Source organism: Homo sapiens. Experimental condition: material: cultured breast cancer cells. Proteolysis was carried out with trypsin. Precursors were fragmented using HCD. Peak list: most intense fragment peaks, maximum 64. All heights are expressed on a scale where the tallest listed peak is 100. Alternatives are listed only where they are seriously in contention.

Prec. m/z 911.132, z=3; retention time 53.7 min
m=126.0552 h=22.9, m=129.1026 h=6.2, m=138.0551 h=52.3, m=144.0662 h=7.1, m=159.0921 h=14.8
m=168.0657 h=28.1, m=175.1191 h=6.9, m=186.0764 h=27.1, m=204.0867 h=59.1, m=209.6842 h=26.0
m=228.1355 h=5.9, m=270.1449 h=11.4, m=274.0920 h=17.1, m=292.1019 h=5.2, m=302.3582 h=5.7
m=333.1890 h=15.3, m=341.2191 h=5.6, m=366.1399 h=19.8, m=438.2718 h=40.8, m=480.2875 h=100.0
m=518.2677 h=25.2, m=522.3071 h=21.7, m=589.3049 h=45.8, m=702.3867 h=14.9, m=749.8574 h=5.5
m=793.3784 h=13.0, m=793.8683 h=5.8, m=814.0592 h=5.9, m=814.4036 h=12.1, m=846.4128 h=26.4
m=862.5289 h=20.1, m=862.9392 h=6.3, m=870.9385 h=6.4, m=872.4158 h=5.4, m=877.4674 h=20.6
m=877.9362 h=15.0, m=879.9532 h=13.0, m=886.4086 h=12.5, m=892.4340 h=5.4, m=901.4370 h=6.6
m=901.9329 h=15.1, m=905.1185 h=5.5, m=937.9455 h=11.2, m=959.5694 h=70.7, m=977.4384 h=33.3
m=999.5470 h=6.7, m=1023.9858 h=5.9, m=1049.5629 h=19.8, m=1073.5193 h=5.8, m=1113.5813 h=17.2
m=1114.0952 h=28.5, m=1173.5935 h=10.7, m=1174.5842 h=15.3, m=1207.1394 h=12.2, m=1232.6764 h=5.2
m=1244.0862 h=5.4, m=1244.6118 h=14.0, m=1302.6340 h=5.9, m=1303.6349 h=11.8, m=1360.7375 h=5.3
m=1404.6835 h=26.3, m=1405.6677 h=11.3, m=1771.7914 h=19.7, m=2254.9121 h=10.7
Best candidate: GSSSWQTSRPPAQGASWPPQAKPPPK picked at isotope +1, 0.90
Mods: none
Calculated monoisotopic mass: 2729.3674 Da
Bond coverage: 10 of 25
Protein: Cyclin-G-associated kinase (GAK, O14976)
Taxon: Homo sapiens
Observed mass: 2730.374 Da (M+1 peak)
Assignments: y3 at 341.2191, y4 at 438.2718, y8 at 862.5289, y9 at 959.5694, y9++ at 480.2875, y11 at 1232.6764, y13 at 1360.7375, y17++ at 877.4674, y20++ at 1049.5629, y21++ at 1113.5813, b9 at 977.4384, b15++ at 749.8574, b16++ at 793.3784, b17 at 1771.7914, b17++ at 886.4086, y1-H2O at 129.1026, parent-NH3+++ at 905.1185, int PPQAK at 522.3071, imm W at 159.0921